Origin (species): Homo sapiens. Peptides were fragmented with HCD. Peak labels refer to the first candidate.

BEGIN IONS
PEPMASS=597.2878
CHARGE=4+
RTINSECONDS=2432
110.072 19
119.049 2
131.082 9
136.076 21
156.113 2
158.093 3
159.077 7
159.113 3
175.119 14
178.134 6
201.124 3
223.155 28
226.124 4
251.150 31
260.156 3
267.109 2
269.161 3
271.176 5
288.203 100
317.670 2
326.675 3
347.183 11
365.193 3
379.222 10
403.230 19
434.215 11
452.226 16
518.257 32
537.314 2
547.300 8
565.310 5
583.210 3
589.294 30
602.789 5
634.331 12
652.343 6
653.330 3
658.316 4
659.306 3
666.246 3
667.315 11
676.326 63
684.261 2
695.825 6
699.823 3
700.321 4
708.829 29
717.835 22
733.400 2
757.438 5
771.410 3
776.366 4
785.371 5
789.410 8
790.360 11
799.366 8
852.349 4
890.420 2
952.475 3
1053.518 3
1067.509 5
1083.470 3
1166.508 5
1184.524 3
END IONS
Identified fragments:
mz,ion
175.119,y1
288.203,y2
403.230,y3
518.257,y4
589.294,y5
676.326,y6
789.410,y7
1053.518,y9
251.150,b2
365.193,b3
452.226,b4
565.310,b5
652.343,b6
326.675,b6²⁺
1067.509,b10
602.789,b11²⁺
667.315,b12²⁺
717.835,b13²⁺
799.366,b14²⁺
700.321,b19³⁺
158.093,y1-NH3
271.176,y2-NH3
658.316,y6-H2O
659.306,y6-NH3
347.183,b3-H2O
434.215,b4-H2O
547.300,b5-H2O
634.331,b6-H2O
317.670,b6-H2O²⁺
733.400,b7-H2O
708.829,b13-H2O²⁺
790.360,b14-H2O²⁺
890.420,b16-H2O²⁺
223.155,a2
537.314,a5
131.082,internal-SA-CO
159.077,internal-SA
201.124,internal-SI
267.109,internal-HE
110.072,H immonium
136.076,Y immonium
Suggested sequence: HINSISVNSDHETYLSADDLR 0.99
Modifications: none
Monoisotopic mass: 2385.1197 Da
Explained intensity: 87%
Bonds covered: 16 of 20
From protein: Serine/threonine-protein phosphatase 2A 55 kDa regulatory subunit B delta isoform (PPP2R2D, Q66LE6)
Protein positions: 185-205
Observed mass: 2385.122 Da
Residues the ladder does not order: H1-I2, V7-D10